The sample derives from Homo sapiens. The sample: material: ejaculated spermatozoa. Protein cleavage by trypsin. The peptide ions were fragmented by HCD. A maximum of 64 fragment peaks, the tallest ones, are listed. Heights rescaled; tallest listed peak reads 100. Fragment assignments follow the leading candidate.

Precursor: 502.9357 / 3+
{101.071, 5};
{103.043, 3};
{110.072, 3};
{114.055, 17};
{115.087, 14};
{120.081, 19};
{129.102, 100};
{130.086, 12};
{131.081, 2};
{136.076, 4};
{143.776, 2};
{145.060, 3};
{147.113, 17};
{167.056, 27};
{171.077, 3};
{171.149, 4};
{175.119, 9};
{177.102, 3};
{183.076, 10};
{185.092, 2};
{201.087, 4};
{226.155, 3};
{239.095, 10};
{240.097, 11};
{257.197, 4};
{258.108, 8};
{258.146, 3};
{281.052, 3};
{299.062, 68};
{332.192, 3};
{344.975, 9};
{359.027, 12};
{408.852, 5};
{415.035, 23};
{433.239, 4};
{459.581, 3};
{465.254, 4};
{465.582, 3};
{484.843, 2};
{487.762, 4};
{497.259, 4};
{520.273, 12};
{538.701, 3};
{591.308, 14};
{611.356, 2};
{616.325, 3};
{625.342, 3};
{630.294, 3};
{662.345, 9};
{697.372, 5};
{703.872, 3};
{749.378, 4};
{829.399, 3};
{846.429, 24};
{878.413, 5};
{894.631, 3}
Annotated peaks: 147.113: y1, 332.192: y3, 433.239: y4, 520.273: y5, 591.308: y6, 662.345: y7, 749.378: y8, 846.429: y9, 487.762: y10^2, 625.342: y12^2, 697.372: y14^2, 465.254: y14^3, 114.055: b1, 201.087: b2, 258.108: b3, 129.102: y1-H2O, 130.086: y1-NH3, 258.146: y2-NH3, 829.399: y9-NH3, 183.076: b2-H2O, 240.097: b3-H2O, 497.259: parent-NH3^3, 101.071: Q immonium, 120.081: F immonium
Peptide: (ac)-ASGFKKPSAASTGQK
Assignment confidence: 99%
Modified residues: acetylation on the N-terminus | Cleavages seen: 12 of 14